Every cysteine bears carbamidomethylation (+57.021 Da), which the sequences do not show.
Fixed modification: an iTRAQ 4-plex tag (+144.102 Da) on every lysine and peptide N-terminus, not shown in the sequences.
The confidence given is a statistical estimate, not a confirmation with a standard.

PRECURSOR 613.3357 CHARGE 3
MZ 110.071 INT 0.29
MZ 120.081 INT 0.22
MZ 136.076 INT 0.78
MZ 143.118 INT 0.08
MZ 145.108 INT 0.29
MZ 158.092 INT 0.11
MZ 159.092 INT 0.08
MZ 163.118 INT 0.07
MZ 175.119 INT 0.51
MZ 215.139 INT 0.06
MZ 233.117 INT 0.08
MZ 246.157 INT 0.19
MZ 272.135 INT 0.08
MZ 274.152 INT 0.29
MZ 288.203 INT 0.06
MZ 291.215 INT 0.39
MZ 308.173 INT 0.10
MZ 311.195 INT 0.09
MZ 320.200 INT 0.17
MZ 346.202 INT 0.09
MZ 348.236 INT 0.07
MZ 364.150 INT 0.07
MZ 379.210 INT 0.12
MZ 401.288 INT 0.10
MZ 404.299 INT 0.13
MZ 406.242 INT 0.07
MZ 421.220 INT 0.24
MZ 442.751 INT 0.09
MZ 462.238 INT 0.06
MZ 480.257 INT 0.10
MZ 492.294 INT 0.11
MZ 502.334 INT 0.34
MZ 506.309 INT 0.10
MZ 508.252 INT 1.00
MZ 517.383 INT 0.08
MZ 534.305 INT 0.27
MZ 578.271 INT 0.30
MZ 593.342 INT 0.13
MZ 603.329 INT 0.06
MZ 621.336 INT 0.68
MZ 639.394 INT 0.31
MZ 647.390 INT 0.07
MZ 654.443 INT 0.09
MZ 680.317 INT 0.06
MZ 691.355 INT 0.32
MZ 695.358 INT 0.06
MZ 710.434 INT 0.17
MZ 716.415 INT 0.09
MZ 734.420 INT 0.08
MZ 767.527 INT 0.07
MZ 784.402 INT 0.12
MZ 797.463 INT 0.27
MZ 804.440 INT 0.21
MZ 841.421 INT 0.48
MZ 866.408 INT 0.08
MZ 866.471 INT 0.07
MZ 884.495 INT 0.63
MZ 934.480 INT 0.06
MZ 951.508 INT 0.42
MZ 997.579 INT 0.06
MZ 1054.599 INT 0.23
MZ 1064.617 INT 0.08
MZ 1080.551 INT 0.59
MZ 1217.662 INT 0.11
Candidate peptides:
#1 YAEIYGISSAHTLLR (0.99)
Mods: only the fixed ones | Chemical formula: C81[13C]3H132N21[15N]O24 | Calculated mass: 1836.9856 Da | Error: -0.2 ppm | Intensity explained: 58% | Protein: Alpha-aminoadipic semialdehyde synthase, mitochondrial (Aass, Q99K67) | Species: Mus musculus | Precursor neutral mass: 1836.985 Da
Fragment assignments: 110.071 Imm-H; 136.076 Imm-Y; 145.108 tag ion; 158.092 y1-NH3; 175.119 y1; 215.139 internal TL; 288.203 y2; 308.173 b1; 311.195 y5-H2O++; 320.200 y5++; 379.210 b2; 401.288 y3; 442.751 y8++; 480.257 a3; 502.334 y4; 508.252 b3; 593.342 a4; 603.329 b4-H2O; 621.336 b4; 639.394 y5; 710.434 y6; 784.402 b5; 797.463 y7; 841.421 b6; 884.495 y8; 997.579 y9; 1054.599 y10; 1217.662 y11

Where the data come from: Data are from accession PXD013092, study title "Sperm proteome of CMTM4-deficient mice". The sample is from Mus musculus. The digesting enzyme was trypsin. Mass spectrometer used: Q Exactive.